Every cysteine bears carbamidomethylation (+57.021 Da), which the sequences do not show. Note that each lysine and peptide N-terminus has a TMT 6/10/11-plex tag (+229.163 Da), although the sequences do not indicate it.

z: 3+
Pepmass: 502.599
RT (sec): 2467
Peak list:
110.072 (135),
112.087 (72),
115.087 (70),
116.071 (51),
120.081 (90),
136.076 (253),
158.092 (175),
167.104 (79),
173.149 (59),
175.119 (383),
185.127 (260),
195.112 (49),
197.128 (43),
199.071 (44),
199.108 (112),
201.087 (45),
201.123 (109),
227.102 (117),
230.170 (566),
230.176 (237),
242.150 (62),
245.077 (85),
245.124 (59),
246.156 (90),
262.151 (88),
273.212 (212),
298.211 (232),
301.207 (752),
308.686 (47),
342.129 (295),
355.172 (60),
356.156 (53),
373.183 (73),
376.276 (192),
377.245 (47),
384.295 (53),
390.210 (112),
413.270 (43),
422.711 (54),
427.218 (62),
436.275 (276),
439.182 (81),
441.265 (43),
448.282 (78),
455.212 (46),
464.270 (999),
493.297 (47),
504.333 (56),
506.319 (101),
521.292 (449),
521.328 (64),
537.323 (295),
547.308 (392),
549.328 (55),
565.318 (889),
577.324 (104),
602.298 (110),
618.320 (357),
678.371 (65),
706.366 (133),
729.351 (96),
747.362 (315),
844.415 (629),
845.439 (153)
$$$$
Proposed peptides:
1. AYTPPEDLQSR: 99%
PTMs: only the fixed ones | Molecular formula: C63[13C]4H105N16[15N]O22 | Calculated monoisotopic mass: 1504.7725 Da | Share of listed intensity explained: 69% | Cleavages seen: 9 of 10 | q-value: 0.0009 | Species: Homo sapiens
Peak labels:
ion	m/z
immonium R-NH3	112.087
immonium Y	136.076
y1-NH3	158.092
y1	175.119
int(PP)	195.112
int(TP)	199.108
int(PE)	227.102
tag ion	230.170
int(LQ)	242.150
int(ED)	245.077
y2-NH3	245.124
y2	262.151
a1	273.212
b1	301.207
int(PED)	342.129
y3-NH3	373.183
y3	390.210
y7 2+	422.711
a2	436.275
int(PPED)	439.182
int(PEDL)	455.212
b2	464.270
a3	537.323
b3-H2O	547.308
b3	565.318
y5	618.320
y6-H2O	729.351
y6	747.362
y7	844.415

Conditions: Sample species: Homo sapiens. Sample conditions: run type: fraction series; material: cells; fraction: 2. For digestion, trypsin was used. The mass spectrometer used was Q Exactive HF, with HCD as the fragmentation method.